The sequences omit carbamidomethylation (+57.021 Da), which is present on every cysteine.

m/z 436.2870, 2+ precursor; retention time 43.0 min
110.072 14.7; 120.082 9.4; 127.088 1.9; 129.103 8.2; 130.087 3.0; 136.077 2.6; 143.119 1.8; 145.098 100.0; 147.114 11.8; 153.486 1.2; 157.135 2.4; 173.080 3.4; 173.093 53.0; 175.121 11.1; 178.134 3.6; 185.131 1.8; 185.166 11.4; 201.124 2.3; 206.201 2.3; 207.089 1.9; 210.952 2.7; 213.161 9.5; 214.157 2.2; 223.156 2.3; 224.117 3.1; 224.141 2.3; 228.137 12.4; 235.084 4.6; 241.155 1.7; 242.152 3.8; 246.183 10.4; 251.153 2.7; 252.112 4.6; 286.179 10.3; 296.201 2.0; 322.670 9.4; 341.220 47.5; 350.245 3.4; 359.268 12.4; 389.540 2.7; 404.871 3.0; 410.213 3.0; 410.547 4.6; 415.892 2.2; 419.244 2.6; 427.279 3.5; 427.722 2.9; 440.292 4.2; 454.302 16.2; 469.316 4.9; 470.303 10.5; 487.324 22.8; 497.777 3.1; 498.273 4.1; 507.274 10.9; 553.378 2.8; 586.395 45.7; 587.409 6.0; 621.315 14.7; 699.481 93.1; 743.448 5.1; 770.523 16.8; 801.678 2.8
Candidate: TALVQLVK (high, 99%)
Molecular formula: C40H74N10O11; Calculated mass: 870.5539 Da; Precursor mass error: +6.4 ppm; Matched intensity: 74%; From protein: Protein KRBA1 (KRBA1, A5PL33); Neutral mass: 870.559 Da; Order not fixed by the main ion series: none
Peak identities:
ion	m/z
y1-H2O	129.103
y1-NH3	130.087
a2	145.098
y1	147.114
internal AL-CO	157.135
b2	173.093
internal AL	185.131
internal LV-CO	185.166
internal LV	213.161
internal QL-CO	214.157
internal VQ	228.137
internal QL	242.152
y2	246.183
b3	286.179
internal LVQ	341.220
y6++	350.245
y3	359.268
precursor-H2O++	427.279
internal VQLV	440.292
y4-H2O	469.316
y4-NH3	470.303
y4	487.324
y5	586.395
y6	699.481
y7	770.523

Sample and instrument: The sample was sourced from Homo sapiens. Fragmentation = HCD.